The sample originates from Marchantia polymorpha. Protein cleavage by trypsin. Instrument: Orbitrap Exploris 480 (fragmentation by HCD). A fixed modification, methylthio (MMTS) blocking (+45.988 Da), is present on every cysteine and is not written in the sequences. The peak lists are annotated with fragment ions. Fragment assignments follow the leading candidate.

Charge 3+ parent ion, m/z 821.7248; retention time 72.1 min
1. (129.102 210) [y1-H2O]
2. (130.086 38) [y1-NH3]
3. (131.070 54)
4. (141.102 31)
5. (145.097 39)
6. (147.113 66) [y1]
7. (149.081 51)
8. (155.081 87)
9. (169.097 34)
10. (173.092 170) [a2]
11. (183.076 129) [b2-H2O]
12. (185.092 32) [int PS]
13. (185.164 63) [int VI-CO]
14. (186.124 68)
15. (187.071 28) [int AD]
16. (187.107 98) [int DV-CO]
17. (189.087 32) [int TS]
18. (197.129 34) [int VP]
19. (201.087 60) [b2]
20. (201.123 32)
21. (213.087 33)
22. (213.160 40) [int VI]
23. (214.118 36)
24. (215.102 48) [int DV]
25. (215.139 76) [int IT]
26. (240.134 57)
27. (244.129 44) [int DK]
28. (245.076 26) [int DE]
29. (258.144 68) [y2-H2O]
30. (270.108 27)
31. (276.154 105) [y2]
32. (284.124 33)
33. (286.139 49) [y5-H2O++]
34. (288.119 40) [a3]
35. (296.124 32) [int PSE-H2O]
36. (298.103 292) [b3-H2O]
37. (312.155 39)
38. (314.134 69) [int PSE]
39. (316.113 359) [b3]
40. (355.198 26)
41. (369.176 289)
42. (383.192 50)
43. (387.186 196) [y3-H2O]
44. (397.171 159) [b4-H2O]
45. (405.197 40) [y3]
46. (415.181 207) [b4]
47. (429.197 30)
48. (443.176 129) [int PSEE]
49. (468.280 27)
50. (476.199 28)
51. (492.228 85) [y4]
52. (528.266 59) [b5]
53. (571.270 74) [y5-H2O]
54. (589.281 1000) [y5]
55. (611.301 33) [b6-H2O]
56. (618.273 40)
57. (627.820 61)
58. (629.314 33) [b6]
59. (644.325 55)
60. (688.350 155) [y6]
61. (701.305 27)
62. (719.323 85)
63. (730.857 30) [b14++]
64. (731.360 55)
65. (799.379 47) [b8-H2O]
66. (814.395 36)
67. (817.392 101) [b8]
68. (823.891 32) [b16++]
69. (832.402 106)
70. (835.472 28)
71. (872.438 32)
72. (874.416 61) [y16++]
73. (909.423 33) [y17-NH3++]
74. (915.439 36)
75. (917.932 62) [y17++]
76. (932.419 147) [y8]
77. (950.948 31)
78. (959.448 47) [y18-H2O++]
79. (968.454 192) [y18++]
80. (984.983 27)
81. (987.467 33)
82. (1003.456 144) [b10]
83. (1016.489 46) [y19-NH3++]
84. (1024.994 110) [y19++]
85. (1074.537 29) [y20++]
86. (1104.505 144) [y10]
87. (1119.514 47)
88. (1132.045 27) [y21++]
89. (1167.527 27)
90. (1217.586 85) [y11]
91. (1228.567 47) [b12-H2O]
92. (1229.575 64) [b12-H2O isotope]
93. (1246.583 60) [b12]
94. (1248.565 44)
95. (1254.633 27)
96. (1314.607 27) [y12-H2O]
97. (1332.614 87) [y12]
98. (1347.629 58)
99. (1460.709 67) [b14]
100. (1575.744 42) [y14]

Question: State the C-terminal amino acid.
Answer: It is lysine (K).

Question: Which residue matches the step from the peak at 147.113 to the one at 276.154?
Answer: Taking the difference yields 129.041, in agreement with glutamate (E), residue mass 129.043.

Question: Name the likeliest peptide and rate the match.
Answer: EADVITSTADKDLTADEVPSEEK (confident)

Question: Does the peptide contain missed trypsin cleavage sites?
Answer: Cleavage was missed after K11, for a total of 1.

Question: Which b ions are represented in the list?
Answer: b2, b3, b4, b5, b6, b8, b10, b12, b14 and b16.

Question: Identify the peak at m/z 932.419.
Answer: What appears at m/z 932.419 is y8, namely the last 8 residues (DEVPSEEK), charge 1+.

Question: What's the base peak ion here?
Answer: Peak at m/z 589.281, assigned y5: the last 5 residues (PSEEK), charge 1+.